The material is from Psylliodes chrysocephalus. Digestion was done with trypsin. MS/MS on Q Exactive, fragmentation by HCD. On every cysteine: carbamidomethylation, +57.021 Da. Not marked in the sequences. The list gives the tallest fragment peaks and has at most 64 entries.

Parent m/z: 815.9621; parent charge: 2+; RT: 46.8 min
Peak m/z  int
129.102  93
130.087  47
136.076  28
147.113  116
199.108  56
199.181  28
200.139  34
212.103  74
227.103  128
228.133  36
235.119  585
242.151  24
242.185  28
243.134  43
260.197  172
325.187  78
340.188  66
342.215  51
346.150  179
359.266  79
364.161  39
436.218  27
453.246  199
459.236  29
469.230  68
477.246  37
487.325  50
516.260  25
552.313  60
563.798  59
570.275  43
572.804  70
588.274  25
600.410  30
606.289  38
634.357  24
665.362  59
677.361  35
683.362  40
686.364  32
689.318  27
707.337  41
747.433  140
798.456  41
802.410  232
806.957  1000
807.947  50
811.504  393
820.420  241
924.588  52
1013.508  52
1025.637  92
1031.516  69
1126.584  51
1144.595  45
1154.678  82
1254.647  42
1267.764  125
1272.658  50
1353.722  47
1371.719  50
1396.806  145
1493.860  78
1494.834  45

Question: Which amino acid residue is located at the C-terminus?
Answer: K (lysine).

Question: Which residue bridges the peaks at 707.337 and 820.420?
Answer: A residue mass of 113.084, that of leucine or isoleucine (L/I), matches the observed gap of 113.083.

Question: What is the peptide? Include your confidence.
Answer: HPELETIPNLQVIK
P(correct): 0.99
Could also be: none in contention

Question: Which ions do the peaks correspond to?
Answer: 806.957 precursor-H2O(2+), 235.119 b2, 811.504 y7, 820.420 b7, 802.410 b7-H2O, 453.246 int(PNLQ), 346.150 b3-H2O, 260.197 y2, 1396.806 y12, 747.433 y13(2+), 227.103 int(PE), 1267.764 y11, 147.113 y1, 129.102 y1-H2O, 1025.637 y9, 1154.678 y10, 359.266 y3, 1493.860 y13, 325.187 int(IPN), 212.103 int(PN), 572.804 b10(2+), 1031.516 b9, 469.230 int(PELE), 340.188 int(PEL), 552.313 int(PNLQV), 563.798 b10-H2O(2+), 199.108 int(PE-CO), 1013.508 b9-H2O, 924.588 y8, 1126.584 b10-H2O, 1371.719 b12, 1272.658 b11, 487.325 y4, 1353.722 b12-H2O, 130.087 y1-NH3, 1144.595 b10, 243.134 int(EL), 570.275 int(PELET), 1254.647 b11-H2O, 707.337 b6, 683.362 int(PELETI), 364.161 b3, 606.289 b5, 477.246 b4, 228.133 int(NL), 677.361 b12-H2O(2+), 200.139 int(NL-CO), 686.364 b12(2+), 600.410 y5, 459.236 b8(2+), 242.185 y2-H2O, 516.260 b9(2+), 588.274 b5-H2O, 242.151 int(LQ)

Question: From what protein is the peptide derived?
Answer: Plectin/eS10 N-terminal domain-containing protein (PSYICH_LOCUS13341, A0A9P0GLL9), residues 32 to 45.